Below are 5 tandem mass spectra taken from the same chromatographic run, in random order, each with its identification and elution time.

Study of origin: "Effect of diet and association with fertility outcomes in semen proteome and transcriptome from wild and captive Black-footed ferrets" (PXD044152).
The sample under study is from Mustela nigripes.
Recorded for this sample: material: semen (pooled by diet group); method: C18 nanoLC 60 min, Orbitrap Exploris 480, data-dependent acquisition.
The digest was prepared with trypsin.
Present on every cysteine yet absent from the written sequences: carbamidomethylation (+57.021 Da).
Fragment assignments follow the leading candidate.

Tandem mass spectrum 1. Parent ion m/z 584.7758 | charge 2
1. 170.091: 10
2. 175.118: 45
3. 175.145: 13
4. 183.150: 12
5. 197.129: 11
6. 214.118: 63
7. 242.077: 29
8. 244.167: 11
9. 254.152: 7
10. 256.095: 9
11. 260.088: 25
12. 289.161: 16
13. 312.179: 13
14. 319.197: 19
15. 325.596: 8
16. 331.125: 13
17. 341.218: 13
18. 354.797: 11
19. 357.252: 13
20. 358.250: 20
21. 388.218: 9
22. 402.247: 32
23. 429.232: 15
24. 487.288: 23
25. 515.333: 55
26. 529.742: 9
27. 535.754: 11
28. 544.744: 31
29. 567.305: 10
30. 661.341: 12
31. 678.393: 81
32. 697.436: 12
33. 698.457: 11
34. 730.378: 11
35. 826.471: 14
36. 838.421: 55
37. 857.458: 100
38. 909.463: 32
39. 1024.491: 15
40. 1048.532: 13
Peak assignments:
* 678.393 = y5
* 838.421 = y6
* 515.333 = y4
* 175.118 = y1
* 402.247 = y3
* 909.463 = y7
* 242.077 = b3-H2O
* 260.088 = b3
* 289.161 = y2
* 1024.491 = y8
* 341.218 = internal IIN
* 331.125 = b4
Shortlist:
  GSDACYIINR (confidence 0.99)
RT: 15.7 min

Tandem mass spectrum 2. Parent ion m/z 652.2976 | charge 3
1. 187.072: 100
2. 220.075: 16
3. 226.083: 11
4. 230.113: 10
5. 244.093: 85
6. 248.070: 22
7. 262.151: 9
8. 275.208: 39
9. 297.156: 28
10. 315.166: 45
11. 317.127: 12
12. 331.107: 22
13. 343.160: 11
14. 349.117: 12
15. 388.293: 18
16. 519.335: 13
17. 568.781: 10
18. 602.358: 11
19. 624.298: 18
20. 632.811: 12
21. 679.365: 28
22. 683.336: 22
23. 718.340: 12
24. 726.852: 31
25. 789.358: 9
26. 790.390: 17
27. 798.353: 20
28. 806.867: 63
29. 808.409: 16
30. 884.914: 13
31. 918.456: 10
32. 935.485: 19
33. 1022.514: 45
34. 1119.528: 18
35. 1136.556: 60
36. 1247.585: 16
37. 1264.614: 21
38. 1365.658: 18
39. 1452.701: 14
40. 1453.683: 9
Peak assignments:
* 187.072 = b2
* 244.093 = b3
* 806.867 = y13++
* 1136.556 = y9
* 1022.514 = y8
* 315.166 = a4
* 275.208 = y2
* 726.852 = y12++
* 679.365 = y5
* 683.336 = y11++
* 248.070 = internal CS
* 331.107 = internal CST-H2O
* 1264.614 = y10
* 798.353 = y13-NH3++
* 935.485 = y7
* 624.298 = y10-NH3++
* 388.293 = y3
* 1119.528 = y9-NH3
* 1365.658 = y11
* 790.390 = y6-NH3
* 220.075 = internal CS-CO
* 1247.585 = y10-NH3
* 1452.701 = y12
* 519.335 = y4
* 884.914 = y15++
* 632.811 = y10++
* 349.117 = internal CST
* 718.340 = y12-NH3++
* 317.127 = internal GVC
* 226.083 = b3-H2O
* 343.160 = b4
* 918.456 = y7-NH3
* 568.781 = y9++
* 230.113 = internal TQ
Shortlist:
  GEGVCSTQNSQQCMLKK (confidence 0.99)
RT: 9.8 min

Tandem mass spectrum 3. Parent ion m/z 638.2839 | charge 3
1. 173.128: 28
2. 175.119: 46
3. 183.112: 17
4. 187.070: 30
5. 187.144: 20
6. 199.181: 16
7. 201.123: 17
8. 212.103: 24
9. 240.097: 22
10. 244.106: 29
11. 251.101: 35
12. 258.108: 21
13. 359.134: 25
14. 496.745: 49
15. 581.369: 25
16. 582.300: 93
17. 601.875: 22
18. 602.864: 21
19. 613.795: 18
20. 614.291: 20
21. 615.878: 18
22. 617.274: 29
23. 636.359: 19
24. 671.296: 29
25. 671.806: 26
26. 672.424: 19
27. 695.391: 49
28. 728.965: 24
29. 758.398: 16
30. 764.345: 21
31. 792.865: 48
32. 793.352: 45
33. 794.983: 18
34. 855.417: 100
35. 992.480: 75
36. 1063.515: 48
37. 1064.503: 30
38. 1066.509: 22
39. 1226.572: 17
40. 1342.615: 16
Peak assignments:
* 855.417 = y6
* 582.300 = y4
* 992.480 = y7
* 496.745 = y7++
* 695.391 = y5
* 1063.515 = y8
* 792.865 = y12++
* 175.119 = y1
* 187.070 = b2
* 244.106 = internal GW
* 671.296 = y10++
* 359.134 = internal GWD
* 240.097 = b3-H2O
* 764.345 = y11++
* 258.108 = b3
* 613.795 = y9++
* 1226.572 = y9
Shortlist:
  EGAAGWDYAHCLPYFR (confidence 0.99)
RT: 37.7 min

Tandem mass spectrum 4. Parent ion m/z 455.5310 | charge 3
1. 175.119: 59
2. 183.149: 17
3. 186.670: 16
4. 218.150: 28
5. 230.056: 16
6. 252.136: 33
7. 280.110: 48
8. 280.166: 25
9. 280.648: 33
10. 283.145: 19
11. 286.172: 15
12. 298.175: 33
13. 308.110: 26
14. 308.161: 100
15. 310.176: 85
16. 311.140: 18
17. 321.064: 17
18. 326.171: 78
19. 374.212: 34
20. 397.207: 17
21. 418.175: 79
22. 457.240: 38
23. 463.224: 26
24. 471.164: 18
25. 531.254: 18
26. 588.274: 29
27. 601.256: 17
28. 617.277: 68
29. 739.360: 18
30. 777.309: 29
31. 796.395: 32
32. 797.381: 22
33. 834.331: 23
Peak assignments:
* 310.176 = y2
* 418.175 = b3
* 617.277 = y4
* 457.240 = y3
* 777.309 = y5
* 588.274 = b5
* 834.331 = y6
* 531.254 = b4
Shortlist:
  CKELGCCFYK (confidence 0.99)
RT: 13.1 min

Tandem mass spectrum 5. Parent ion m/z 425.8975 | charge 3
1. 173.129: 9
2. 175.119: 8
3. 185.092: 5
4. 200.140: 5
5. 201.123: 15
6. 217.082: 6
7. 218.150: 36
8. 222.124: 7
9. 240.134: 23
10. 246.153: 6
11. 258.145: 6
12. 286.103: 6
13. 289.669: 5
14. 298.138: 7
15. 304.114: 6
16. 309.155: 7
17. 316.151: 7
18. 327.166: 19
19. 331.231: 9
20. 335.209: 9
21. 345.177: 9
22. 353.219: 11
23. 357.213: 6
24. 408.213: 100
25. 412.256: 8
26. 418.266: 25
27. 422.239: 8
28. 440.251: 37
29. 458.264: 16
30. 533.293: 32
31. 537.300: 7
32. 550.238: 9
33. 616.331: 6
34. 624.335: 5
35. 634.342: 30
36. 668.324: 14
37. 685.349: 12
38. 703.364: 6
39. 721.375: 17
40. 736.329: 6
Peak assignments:
* 440.251 = b4-H2O
* 218.150 = y2
* 533.293 = y5
* 634.342 = y6
* 418.266 = y4
* 240.134 = b2-H2O
* 721.375 = y7
* 458.264 = b4
* 201.123 = y2-NH3
* 353.219 = b3-H2O
* 331.231 = y3
* 298.138 = internal DSL-H2O
* 537.300 = b5-H2O
* 316.151 = internal DSL
* 286.103 = internal STD-H2O
* 217.082 = internal TD
* 616.331 = y6-H2O
* 304.114 = internal STD
* 703.364 = y7-H2O
* 258.145 = b2
* 200.140 = y2-H2O
* 624.335 = b6-H2O
* 185.092 = internal SP
Shortlist:
  EKISPSTDSLAK (confidence 0.99)
RT: 10.4 min